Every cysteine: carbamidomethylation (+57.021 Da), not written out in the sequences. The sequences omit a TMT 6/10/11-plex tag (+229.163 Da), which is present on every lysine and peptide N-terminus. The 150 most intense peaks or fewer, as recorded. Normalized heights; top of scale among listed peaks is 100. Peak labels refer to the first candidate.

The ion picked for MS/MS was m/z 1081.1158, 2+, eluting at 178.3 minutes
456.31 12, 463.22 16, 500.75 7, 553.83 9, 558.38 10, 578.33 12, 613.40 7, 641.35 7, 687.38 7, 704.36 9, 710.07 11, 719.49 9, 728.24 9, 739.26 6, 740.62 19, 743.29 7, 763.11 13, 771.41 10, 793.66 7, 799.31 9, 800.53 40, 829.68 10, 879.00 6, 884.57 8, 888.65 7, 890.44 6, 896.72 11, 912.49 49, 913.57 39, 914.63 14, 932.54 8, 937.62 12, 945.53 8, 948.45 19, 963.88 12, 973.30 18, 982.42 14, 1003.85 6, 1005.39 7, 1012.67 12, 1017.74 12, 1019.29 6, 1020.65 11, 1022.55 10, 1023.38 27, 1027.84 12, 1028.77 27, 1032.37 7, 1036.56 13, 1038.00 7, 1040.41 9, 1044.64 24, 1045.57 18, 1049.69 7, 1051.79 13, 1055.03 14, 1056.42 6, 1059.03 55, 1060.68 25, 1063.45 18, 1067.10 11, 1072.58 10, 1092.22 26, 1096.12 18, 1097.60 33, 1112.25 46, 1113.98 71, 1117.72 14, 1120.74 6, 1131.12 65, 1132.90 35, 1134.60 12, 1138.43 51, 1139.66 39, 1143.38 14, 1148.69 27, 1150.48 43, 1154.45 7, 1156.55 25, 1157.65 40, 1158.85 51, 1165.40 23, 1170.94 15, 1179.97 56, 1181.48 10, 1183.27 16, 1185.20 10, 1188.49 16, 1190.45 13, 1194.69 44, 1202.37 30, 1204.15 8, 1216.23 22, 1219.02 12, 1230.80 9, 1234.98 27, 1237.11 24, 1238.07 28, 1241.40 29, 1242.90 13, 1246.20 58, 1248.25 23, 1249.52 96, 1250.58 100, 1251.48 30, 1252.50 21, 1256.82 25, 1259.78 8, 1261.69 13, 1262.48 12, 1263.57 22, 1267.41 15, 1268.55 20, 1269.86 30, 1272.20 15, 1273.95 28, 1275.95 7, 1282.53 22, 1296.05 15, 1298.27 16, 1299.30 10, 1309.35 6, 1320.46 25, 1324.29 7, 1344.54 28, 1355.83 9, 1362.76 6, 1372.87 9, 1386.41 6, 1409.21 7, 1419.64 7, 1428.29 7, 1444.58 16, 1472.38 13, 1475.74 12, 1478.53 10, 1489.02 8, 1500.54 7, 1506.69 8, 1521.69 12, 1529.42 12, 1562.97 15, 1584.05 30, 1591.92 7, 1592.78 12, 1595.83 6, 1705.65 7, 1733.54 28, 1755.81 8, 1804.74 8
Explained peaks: y2 +SK = 463.22, y3 +D = 578.33, y7 = 1023.38, y9 +PE = 1249.52, y10 +I = 1362.76, y13 +ASA = 1591.92, y14 +N = 1705.65, b2 +IL = 456.31, b4 +NA = 641.35, b5 +S = 728.24, b6 +A = 799.31, b7 +I = 912.49, b9 +PE = 1138.43, y6-H2O = 948.45, y7-H2O = 1005.39, b9-H2O = 1120.74, a4 = 613.40, a6 = 771.41, a7 = 884.57
Candidates:
1) ILNASAIPEGQFIDSK	good
Formula: C92[13C]8H163N21[15N]2O29
Error: -1.2 ppm
Cleavages seen: 9 of 15
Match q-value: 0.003
Source protein: Myosin, heavy polypeptide 13, skeletal muscle (Myh13, B1AR69)
Precursor neutral mass: 2160.217 Da
Stretches of unproven order: I1-L2, P8-E9, G10-I13, S15-K16

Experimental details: The sample was obtained from Mus musculus. Proteolytic enzyme: trypsin. For these measurements the instrument was Orbitrap Fusion Lumos and fragmentation was done by CID. Fragment masses are of low resolution, good to about 0.5 m/z.